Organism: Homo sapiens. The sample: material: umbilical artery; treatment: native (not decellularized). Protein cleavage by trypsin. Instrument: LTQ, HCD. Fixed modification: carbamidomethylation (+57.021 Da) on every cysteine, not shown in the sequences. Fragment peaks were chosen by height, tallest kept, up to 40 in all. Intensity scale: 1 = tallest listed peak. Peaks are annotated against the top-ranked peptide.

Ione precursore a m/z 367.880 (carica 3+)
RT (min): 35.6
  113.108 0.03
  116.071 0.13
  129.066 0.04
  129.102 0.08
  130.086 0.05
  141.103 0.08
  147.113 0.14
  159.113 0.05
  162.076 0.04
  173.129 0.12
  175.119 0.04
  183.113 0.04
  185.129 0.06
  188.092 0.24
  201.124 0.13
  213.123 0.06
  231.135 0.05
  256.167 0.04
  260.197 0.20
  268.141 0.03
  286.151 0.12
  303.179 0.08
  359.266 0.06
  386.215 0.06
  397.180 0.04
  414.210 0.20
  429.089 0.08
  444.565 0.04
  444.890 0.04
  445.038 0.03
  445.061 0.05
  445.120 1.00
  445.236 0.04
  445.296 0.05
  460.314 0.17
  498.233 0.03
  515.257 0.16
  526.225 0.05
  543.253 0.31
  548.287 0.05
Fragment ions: 129.102 y1-H2O, 130.086 y1-NH3, 147.113 y1, 260.197 y2, 268.141 b2-H2O, 286.151 b2, 359.266 y3, 386.215 a3, 397.180 b3-NH3, 414.210 b3, 460.314 y4, 515.257 a4, 526.225 b4-NH3, 543.253 b4
Putative IDs:
* REQEVTVLK 0.99
Formula: C47H84N14O16; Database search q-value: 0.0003; Protein: Myosin-11 (MYH11, P35749); Residues: 1172-1180; Neutral mass: 1100.618 Da; Stretches of unproven order: R1-E2